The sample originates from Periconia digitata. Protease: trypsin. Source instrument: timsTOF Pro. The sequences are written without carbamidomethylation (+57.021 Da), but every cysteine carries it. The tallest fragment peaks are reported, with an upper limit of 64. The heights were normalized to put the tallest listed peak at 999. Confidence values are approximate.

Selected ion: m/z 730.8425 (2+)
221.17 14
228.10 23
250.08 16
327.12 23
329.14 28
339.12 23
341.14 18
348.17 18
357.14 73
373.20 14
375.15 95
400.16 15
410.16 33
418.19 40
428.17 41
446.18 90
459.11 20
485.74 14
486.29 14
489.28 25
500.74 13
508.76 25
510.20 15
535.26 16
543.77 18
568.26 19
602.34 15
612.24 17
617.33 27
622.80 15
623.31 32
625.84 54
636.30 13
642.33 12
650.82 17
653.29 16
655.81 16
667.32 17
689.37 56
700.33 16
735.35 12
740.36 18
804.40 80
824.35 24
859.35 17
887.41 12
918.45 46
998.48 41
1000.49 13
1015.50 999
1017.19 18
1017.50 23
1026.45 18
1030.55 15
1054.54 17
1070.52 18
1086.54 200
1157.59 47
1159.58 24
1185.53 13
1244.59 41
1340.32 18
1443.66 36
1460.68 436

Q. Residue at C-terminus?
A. Lysine (K)

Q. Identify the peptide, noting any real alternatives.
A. ESSAAPNDSLNVEK
Probability: 99%

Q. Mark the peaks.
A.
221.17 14 ?
228.10 23 ?
250.08 16 ?
327.12 23 internal PND
329.14 28 ?
339.12 23 ?
341.14 18 ?
348.17 18 ?
357.14 73 b4-H2O
373.20 14 ?
375.15 95 b4
400.16 15 ?
410.16 33 ?
418.19 40 a5
428.17 41 b5-H2O
446.18 90 b5
459.11 20 ?
485.74 14 ?
486.29 14 ?
489.28 25 ?
500.74 13 ?
508.76 25 ?
510.20 15 ?
535.26 16 y10-NH3^2
543.77 18 y10^2
568.26 19 ?
602.34 15 y5
612.24 17 ?
617.33 27 ?
622.80 15 y12^2
623.31 32 ?
625.84 54 ?
636.30 13 ?
642.33 12 ?
650.82 17 ?
653.29 16 ?
655.81 16 ?
667.32 17 ?
689.37 56 y6
700.33 16 ?
735.35 12 ?
740.36 18 ?
804.40 80 y7
824.35 24 ?
859.35 17 b9
887.41 12 ?
918.45 46 y8
998.48 41 y9-NH3
1000.49 13 ?
1015.50 999 y9
1017.19 18 ?
1017.50 23 ?
1026.45 18 ?
1030.55 15 ?
1054.54 17 ?
1070.52 18 ?
1086.54 200 y10
1157.59 47 y11
1159.58 24 ?
1185.53 13 b12
1244.59 41 y12
1340.32 18 ?
1443.66 36 ?
1460.68 436 precursor

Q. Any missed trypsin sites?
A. Zero missed sites.

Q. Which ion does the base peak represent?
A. m/z 1015.50, ion y9, the last 9 residues (PNDSLNVEK), charge 1+.

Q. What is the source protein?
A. PhoD-like phosphatase domain-containing protein (PDIGIT_LOCUS2049, A0A9W4U7C8), residues 398 to 411.